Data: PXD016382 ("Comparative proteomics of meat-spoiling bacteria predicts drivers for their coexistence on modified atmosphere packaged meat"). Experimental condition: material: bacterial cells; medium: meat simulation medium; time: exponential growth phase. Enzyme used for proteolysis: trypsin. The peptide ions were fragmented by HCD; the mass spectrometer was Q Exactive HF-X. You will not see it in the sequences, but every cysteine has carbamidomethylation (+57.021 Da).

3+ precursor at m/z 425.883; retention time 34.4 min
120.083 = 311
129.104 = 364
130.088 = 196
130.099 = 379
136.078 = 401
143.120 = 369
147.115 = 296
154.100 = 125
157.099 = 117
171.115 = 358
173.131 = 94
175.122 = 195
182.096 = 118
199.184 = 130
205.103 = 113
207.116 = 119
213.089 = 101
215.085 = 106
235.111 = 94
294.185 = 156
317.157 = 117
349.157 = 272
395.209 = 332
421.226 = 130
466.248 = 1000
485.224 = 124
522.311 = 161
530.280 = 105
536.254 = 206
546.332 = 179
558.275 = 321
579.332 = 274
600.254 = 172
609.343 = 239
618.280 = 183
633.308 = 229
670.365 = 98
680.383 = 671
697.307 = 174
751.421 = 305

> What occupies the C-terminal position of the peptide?
Arginine, symbol R.

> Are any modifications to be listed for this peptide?
Yes. Reportable: oxidation on M9.

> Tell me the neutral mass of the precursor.
1274.627 Da [(m/z − 1.00728) × 3].

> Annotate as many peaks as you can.
175.122 = y1 +R | 485.224 = y3 +YM[+15.9949] | 600.254 = y4 +D | 697.307 = y5 +P | 349.157 = y5++ | 466.248 = b4 | 579.332 = b5 +L | 421.226 = y3-CH4SO | 536.254 = y4-CH4SO | 633.308 = y5-CH4SO | 317.157 = y5-CH4SO++ | 136.078 = immonium Y

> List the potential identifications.
RPPDLPDYM[+15.9949]R
Assignment confidence: firm, 99%
Next best: none in contention
Likely interfering peptide: VAASYALR, charge 2, m/z 425.75; its peaks: 171.115 = b2 | 522.311 = y4 | 609.343 = y5 | 680.383 = y6 | 751.421 = y7